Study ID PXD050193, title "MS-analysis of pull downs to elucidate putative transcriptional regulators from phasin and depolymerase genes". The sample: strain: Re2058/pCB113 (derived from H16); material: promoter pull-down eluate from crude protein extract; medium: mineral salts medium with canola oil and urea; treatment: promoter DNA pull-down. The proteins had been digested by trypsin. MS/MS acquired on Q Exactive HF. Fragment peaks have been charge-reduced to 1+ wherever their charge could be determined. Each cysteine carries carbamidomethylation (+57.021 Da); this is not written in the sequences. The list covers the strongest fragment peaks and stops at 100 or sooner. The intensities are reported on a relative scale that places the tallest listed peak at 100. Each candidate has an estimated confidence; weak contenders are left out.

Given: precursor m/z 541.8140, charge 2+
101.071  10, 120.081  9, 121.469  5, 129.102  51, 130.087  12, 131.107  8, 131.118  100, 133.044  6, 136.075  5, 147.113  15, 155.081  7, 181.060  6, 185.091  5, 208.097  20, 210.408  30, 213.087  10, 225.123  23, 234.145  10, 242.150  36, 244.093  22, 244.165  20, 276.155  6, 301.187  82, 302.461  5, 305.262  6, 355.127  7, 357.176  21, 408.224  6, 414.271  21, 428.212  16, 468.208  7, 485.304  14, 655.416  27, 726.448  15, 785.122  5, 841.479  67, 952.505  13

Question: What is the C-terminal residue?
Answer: Lysine, K.

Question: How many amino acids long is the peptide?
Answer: The peptide has 11 residues.

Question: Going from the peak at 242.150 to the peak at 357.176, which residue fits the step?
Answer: The interval measures 115.026 and matches aspartate (D), residue mass 115.027.

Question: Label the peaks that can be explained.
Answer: 101.07 -> immonium Q, 129.10 -> y1-18, 130.09 -> y1-17, 147.11 -> y1, 155.08 -> int. GP, 225.12 -> b2-17, 242.15 -> b2, 244.09 -> int. QD, 244.17 -> y2, 301.19 -> y3, 357.18 -> b3, 414.27 -> y4, 428.21 -> b4, 468.21 -> b5-17, 485.30 -> y5, 655.42 -> y7, 726.45 -> y8, 841.48 -> y9, 952.51 -> y10-17

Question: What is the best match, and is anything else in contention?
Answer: LQDAGLAIGPK
Probability correct: 99%

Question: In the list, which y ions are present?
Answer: y1, y2, y3, y4, y5, y7, y8 and y9.